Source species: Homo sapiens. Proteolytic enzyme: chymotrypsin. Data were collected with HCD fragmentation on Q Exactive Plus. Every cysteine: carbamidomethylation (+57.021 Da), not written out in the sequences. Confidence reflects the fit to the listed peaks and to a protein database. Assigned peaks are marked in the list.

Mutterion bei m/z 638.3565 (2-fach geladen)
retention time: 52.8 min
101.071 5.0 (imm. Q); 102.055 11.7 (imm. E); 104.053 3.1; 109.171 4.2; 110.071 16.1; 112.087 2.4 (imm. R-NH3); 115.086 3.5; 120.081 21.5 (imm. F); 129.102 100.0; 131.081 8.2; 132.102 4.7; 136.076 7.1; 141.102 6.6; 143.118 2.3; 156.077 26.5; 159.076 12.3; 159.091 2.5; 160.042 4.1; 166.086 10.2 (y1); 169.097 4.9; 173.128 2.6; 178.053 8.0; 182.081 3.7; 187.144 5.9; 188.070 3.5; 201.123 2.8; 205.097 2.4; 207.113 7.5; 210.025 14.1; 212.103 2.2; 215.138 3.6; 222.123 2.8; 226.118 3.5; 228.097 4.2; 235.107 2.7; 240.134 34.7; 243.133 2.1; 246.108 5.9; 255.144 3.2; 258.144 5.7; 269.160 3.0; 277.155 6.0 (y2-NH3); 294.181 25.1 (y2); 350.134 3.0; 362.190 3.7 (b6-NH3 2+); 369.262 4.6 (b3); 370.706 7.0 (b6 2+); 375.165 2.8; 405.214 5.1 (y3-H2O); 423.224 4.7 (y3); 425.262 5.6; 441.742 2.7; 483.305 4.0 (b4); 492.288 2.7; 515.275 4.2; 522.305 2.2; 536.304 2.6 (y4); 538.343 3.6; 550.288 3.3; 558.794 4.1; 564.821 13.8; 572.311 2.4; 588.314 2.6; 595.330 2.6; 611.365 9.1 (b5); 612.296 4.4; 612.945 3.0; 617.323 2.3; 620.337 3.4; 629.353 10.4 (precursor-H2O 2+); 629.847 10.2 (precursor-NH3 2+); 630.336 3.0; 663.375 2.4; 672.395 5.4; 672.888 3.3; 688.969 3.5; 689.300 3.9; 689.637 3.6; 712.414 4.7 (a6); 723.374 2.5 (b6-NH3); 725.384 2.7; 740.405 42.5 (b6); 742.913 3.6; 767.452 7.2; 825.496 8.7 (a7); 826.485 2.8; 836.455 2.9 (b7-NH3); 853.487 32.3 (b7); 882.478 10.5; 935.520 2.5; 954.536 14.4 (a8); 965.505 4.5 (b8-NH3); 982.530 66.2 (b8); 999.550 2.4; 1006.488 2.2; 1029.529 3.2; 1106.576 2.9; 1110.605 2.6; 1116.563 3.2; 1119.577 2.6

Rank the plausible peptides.
RLVNQEIEKF - 0.99

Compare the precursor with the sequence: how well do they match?
Since the calculated m/z is 638.3564, the error works out to +0.1 ppm.

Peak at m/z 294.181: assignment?
m/z 294.181 is labelled y2, which refers to the last 2 residues (KF), charge 1+.

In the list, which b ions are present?
b3, b4, b5, b6, b7 and b8.